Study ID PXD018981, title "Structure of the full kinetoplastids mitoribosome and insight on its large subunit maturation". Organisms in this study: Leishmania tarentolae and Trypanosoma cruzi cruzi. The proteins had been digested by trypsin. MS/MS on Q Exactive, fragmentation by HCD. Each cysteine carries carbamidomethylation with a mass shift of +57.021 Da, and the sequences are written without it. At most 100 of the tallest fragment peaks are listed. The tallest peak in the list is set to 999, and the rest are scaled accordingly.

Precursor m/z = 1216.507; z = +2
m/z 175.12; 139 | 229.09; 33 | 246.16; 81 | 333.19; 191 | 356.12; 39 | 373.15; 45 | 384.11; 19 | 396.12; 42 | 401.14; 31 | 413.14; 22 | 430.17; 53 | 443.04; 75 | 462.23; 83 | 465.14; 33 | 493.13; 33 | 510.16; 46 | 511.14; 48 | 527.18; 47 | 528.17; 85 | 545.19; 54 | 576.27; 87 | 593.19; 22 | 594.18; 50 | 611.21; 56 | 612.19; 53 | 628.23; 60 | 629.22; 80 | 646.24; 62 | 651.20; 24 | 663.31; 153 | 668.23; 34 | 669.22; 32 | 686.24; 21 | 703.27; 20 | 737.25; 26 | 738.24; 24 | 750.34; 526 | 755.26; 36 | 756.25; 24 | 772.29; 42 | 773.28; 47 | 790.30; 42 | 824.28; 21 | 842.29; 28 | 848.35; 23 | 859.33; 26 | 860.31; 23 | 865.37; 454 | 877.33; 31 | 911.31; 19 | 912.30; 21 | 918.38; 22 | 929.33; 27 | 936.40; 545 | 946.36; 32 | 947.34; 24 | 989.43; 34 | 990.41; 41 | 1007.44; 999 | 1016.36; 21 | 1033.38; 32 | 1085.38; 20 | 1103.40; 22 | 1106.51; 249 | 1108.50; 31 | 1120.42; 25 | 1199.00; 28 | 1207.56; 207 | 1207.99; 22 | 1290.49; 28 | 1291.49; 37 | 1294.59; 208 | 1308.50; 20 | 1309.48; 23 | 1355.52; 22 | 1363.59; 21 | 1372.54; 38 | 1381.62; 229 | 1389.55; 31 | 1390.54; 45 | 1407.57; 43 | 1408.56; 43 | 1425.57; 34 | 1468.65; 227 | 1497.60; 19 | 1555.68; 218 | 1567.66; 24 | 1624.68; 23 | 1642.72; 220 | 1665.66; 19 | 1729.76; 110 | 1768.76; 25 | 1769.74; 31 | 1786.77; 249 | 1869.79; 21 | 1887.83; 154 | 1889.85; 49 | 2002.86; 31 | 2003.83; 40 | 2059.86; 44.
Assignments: y1 = 175.12, int. NN = 229.09, y2 = 246.16, y3 = 333.19, b4-NH3 = 356.12, b4 = 373.15, int. NNGD = 401.14, b5-NH3 = 413.14, b5 = 430.17, y4 = 462.23, b6-H2O = 527.18, b6-NH3 = 528.17, b6 = 545.19, y5 = 576.27, b7-H2O = 628.23, b7-NH3 = 629.22, b7 = 646.24, y6 = 663.31, b8-NH3 = 686.24, b8 = 703.27, y7 = 750.34, b9-H2O = 772.29, b9-NH3 = 773.28, b9 = 790.30, b10-H2O = 859.33, b10-NH3 = 860.31, y8 = 865.37, b10 = 877.33, y9-H2O = 918.38, y9 = 936.40, b11-H2O = 946.36, b11-NH3 = 947.34, y10-H2O = 989.43, y10-NH3 = 990.41, y10 = 1007.44, b12-H2O = 1033.38, y11 = 1106.51, b13-H2O = 1120.42, y12 = 1207.56, parent-NH3^2+ = 1207.99, y13 = 1294.59, b15-H2O = 1308.50, b15-NH3 = 1309.48, y14 = 1381.62, b16-H2O = 1407.57, b16-NH3 = 1408.56, b16 = 1425.57, y15 = 1468.65, y16 = 1555.68, b18 = 1567.66, y17 = 1642.72, b19-NH3 = 1665.66, y18 = 1729.76, y19-H2O = 1768.76, y19-NH3 = 1769.74, y19 = 1786.77, y20 = 1887.83, y21 = 2002.86, y22 = 2059.86
Possible sequences:
- GSNNGDTGSSSSSSTVAADSSNESAR (confident, 99%)
Mods: none; Formula: C89H146N32O48; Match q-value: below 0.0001; From protein: Mitochondrial RNA binding complex 1 subunit (LtaPh_3327400, A0A640KWS6); Residues: 347-372; Species: Leishmania tarentolae